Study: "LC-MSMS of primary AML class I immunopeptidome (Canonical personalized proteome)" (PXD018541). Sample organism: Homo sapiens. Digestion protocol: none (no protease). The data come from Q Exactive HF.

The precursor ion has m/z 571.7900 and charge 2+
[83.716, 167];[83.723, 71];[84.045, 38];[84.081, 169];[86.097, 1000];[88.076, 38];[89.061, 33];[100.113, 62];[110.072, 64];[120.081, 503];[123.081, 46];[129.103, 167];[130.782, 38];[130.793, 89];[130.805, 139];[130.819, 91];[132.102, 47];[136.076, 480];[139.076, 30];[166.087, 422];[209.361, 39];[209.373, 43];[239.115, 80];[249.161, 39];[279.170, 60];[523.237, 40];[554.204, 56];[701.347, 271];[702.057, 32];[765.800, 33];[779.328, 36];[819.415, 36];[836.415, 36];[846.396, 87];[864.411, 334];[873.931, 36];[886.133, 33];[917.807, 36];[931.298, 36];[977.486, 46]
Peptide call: KTQDVEYIF
How sure: 0.90
Modified residues: none
Molecular formula: C53H79N11O17
Calculated monoisotopic mass: 1141.5655 Da
Precursor mass error: -0.1 ppm
Matched intensity: 68%
Protein: 2-hydroxyacyl-CoA lyase 1 (HACL1, Q9UJ83)
Location: 25-33
Species: Homo sapiens
Neutral mass: 1141.565 Da
Residues whose order the peaks leave open: K1-E6
Interpreted peaks:
[83.716, 167] ?;[83.723, 71] ?;[84.045, 38] imm. E-H2O;[84.081, 169] imm. K-NH3;[86.097, 1000] imm. L/I;[88.076, 38] ?;[89.061, 33] ?;[100.113, 62] ?;[110.072, 64] ?;[120.081, 503] imm. F;[123.081, 46] ?;[129.103, 167] ?;[130.782, 38] ?;[130.793, 89] ?;[130.805, 139] ?;[130.819, 91] ?;[132.102, 47] ?;[136.076, 480] imm. Y;[139.076, 30] ?;[166.087, 422] y(1);[209.361, 39] ?;[209.373, 43] ?;[239.115, 80] ?;[249.161, 39] ?;[279.170, 60] y(2);[523.237, 40] ?;[554.204, 56] ?;[701.347, 271] b(6);[702.057, 32] ?;[765.800, 33] ?;[779.328, 36] ?;[819.415, 36] ?;[836.415, 36] a(7);[846.396, 87] b(7)-H2O;[864.411, 334] b(7);[873.931, 36] ?;[886.133, 33] ?;[917.807, 36] ?;[931.298, 36] ?;[977.486, 46] b(8)